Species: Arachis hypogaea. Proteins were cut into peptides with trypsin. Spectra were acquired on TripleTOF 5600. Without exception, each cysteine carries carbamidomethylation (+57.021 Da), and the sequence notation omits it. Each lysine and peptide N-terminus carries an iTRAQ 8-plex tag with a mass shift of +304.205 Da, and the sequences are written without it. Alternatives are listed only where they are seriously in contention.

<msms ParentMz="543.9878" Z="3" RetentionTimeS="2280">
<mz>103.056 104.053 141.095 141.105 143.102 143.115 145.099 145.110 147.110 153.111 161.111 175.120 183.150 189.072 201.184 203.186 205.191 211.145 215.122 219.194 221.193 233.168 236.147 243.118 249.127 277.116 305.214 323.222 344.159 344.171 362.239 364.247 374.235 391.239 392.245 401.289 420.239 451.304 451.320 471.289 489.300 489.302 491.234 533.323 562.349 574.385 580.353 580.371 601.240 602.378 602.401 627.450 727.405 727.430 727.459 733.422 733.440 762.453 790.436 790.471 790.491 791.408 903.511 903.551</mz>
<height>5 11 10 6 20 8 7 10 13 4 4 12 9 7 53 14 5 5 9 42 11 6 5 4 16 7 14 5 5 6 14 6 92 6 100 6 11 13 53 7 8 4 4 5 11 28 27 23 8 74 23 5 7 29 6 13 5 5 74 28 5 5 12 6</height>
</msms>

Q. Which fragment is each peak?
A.
y_1 +K 451.32
y_2 +E 580.35
y_3 +F 727.43
b_1 +S 392.25
b_2 +P 489.30
b_3 +L 602.38
b_4 +M 733.42
b_5 +G 790.44
b_6 +L 903.51
y_2-18 562.35
b_2-18 471.29
a_1 364.25
a_3 574.39
a_5 762.45
internal PL-28 183.15
internal PL 211.15
internal FE 277.12
Imm-M 104.05
whole tag 305.21

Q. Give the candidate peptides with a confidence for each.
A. SPLMGLFEK
Est. probability: 99%

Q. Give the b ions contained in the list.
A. b1, b2, b3, b4, b5 and b6.